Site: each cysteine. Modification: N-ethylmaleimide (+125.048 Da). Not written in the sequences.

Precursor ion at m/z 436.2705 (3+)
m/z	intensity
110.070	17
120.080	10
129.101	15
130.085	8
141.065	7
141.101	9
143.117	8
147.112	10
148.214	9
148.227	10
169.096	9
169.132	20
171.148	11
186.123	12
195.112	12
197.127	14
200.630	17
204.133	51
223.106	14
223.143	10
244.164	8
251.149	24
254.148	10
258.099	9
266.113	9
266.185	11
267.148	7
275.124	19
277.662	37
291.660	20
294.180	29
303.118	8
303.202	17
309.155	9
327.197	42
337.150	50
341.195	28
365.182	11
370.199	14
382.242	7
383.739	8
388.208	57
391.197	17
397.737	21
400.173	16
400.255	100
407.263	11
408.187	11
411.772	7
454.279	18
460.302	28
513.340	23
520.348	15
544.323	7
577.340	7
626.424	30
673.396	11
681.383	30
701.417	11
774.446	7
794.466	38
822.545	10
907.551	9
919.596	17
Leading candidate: LHHPPVLLPVGK
Confidence in the match: 99%
Other contenders: n/a
Formula: C63H103N17O13
Precursor mass error: -1.9 ppm
Backbone bonds with an ion: 10 of 11
Observed mass: 1305.790 Da
Order not fixed by the main ion series: L1-H2
Matched peaks: 110.070: H immonium | 129.101: y1-H2O | 130.085: y1-NH3 | 147.112: y1 | 169.132: int PV-CO | 186.123: y2-H2O | 195.112: int PP | 197.127: int PV | 200.630: y4++ | 204.133: y2 | 251.149: b2 | 254.148: int PVG | 275.124: int HH | 291.660: b5++ | 294.180: int PPV | 303.202: y3 | 341.195: b6++ | 370.199: b3-H2O | 382.242: y4-H2O | 388.208: b3 | 397.737: b7++ | 400.255: y4 | 407.263: int PPVL | 411.772: y8++ | 454.279: b8++ | 460.302: y9++ | 513.340: y5 | 520.348: int PPVLL | 626.424: y6 | 681.383: b6 | 794.466: b7 | 822.545: y8 | 907.551: b8 | 919.596: y9

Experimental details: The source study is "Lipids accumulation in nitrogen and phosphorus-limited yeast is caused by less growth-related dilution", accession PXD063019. The study's record names Yarrowia lipolytica and Rhodotorula toruloides. The study tests whether lipid accumulation in nitrogen- or phosphorus-limited oleaginous yeasts comes from higher lipid biosynthetic flux or from less dilution by growth, using 13C-glucose tracing and quantitative proteomics in Rhodotorula toruloides and Yarrowia lipolytica. These runs are label-free, absolute-quantification proteomics of R. toruloides lysate spiked with the UPS2 standard and fractionated by reverse-phase HPLC. Recorded for this sample: strain: IFO0880; material: cells; method: label-free data-dependent acquisition, Orbitrap Fusion Lumos. Protease for the digest: trypsin. MS/MS fragmentation: HCD.